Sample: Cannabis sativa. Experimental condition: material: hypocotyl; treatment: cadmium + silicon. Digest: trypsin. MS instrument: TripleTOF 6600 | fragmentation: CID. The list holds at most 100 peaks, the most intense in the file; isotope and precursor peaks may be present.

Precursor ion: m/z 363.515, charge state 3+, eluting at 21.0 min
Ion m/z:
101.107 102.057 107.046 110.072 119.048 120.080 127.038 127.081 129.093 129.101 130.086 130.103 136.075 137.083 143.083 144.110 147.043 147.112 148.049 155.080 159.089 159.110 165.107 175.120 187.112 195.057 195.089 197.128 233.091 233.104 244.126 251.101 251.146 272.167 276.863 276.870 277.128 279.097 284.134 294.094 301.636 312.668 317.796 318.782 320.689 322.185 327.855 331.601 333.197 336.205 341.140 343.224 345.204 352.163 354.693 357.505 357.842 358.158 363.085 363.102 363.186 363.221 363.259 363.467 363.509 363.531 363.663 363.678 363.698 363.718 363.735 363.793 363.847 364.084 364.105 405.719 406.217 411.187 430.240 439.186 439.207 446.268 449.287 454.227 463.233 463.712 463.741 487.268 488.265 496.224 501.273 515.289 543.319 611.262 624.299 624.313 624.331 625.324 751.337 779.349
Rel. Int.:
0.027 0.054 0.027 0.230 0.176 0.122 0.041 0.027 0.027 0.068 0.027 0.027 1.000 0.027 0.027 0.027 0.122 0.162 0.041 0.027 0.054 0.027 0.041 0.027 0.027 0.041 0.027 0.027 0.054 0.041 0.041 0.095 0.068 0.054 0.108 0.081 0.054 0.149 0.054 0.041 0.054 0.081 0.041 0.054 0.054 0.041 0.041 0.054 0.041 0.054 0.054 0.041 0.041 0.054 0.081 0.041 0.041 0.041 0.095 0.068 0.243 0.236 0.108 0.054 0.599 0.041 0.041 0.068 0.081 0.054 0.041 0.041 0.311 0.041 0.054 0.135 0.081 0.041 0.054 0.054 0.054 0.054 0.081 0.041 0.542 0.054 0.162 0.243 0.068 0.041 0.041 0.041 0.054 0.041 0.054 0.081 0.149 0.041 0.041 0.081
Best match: YDSVHGPWK (very high)
PTMs: none
Molecular formula: C51H69N13O14
Theoretical neutral mass: 1087.5087 Da
Bond coverage: 7 of 8
Measured neutral mass: 1087.523 Da
Order not shown by the fragments: S3-V4
Identified fragments:
immonium K	101.107
immonium H	110.072
y(1)-NH3+	130.086
immonium Y	136.075
y(1)+	147.112
immonium W	159.089
internal HG	195.089
a(2)+	251.101
b(2)+	279.097
b(5)++	301.636
y(5)++	312.668
y(2)+	333.197
parent-H2O+++	357.505
parent-NH3+++	357.842
y(7)++	405.719
y(7)++ iso1	406.217
y(3)+	430.240
y(8)-H2O++	454.227
y(8)++	463.233
y(4)+	487.268
y(5)+	624.331